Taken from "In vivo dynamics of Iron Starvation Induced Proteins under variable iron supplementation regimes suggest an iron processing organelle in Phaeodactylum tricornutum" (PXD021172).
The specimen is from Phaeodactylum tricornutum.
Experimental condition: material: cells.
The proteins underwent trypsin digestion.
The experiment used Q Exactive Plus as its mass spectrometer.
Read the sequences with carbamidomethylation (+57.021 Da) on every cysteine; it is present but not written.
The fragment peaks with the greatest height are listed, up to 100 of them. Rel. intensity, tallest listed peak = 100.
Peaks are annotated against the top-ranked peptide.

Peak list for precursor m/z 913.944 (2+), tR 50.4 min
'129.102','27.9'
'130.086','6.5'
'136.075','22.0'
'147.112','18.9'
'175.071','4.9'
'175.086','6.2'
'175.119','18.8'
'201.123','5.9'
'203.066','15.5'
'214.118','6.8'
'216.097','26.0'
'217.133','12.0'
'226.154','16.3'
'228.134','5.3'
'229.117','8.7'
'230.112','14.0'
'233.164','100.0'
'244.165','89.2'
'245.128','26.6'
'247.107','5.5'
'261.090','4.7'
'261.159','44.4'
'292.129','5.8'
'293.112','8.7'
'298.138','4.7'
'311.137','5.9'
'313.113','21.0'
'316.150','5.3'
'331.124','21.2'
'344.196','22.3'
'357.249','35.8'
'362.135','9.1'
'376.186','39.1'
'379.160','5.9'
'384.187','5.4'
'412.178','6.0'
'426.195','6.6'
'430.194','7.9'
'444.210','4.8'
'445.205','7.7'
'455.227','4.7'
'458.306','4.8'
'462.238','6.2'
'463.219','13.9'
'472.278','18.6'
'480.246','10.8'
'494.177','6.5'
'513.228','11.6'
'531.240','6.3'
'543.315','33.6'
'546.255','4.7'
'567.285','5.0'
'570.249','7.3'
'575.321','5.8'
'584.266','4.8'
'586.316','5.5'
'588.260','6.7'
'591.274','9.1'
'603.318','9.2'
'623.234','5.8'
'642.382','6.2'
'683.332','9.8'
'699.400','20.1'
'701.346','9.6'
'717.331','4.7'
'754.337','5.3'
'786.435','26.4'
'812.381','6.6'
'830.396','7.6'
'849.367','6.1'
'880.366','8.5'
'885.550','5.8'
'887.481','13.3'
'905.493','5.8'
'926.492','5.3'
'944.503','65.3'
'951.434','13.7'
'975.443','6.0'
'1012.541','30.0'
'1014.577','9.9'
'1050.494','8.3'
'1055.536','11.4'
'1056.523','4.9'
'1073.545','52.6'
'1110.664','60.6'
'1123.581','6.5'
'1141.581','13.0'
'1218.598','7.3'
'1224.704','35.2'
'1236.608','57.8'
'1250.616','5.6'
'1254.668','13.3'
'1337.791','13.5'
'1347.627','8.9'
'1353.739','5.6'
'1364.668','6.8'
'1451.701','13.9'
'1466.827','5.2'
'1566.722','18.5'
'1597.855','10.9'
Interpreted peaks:
147.112: y1 +K
244.165: y2 +P
357.249: y3 +L
472.278: y4 +D
543.315: y5 +A
642.382: y6 +V
699.400: y7 +G
786.435: y8 +S
887.481: y9 +T
944.503: y10 +G
1073.545: y11 +E
1236.608: y12 +Y
1364.668: y13 +Q
1451.701: y14 +S
1566.722: y15 +D
261.159: b2 +FL
376.186: b3 +D
463.219: b4 +S
591.274: b5 +Q
754.337: b6 +Y
129.102: y1-H2O
130.086: y1-NH3
226.154: y2-H2O
926.492: y10-H2O
1055.536: y11-H2O
1056.523: y11-NH3
1218.598: y12-H2O
1347.627: y13-NH3
445.205: b4-H2O
233.164: a2
175.071: internal DS-CO
201.123: internal LD-CO
203.066: internal DS
216.097: internal SQ
228.134: internal GVA
229.117: internal LD
292.129: internal QY
293.112: internal YE
298.138: internal LDS-H2O
313.113: internal DSQ-H2O
316.150: internal LDS
331.124: internal DSQ
379.160: internal SQY
444.210: internal LDSQ
136.075: immonium Y
Best match: FLDSQYEGTSGVADLPK
Reliability: very strong, 99%
Modified residues: none | Share of listed intensity explained: 63% | Bond coverage: 15 of 16 | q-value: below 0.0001 | Measured neutral mass: 1825.873 Da | Order taken from the database: F1-L2